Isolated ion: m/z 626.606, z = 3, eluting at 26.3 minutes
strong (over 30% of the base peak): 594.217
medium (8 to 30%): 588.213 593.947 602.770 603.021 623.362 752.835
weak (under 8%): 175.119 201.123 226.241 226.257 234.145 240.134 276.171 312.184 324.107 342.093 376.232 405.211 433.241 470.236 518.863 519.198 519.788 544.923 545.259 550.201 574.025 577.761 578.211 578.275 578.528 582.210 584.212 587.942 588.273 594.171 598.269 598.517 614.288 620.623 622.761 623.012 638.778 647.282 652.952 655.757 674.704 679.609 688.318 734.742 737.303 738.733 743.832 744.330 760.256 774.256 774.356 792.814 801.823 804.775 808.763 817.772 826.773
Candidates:
1. FKEVAES[+79.9663]EEEKEESK | 0.60
2. FKEVAESEEEKEES[+79.9663]K | 0.30
The fragments leave the site open.
What each peak is, taking the likeliest candidate: 234.15 (y2), 276.17 (b2), 405.21 (b3), 593.95 (precursor-H3PO4+++), 638.78 (y11-H3PO4++), 688.32 (y12-H3PO4++), 737.30 (y12++), 752.84 (y13-H3PO4++), 792.81 (y13-H2O++), 801.82 (y13++)

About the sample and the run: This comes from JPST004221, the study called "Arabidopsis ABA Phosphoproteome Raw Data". Organism(s): Arabidopsis thaliana. Conditions of this sample: strain: Col-0; genotype: wild type; material: root; treatment: abscisic acid (ABA); dose: 50 µM; time: 0 min; extract: phosphopeptide enrichment (HAMMOC). The protease used was trypsin. Fragmentation by HCD; spectra measured on Q Exactive.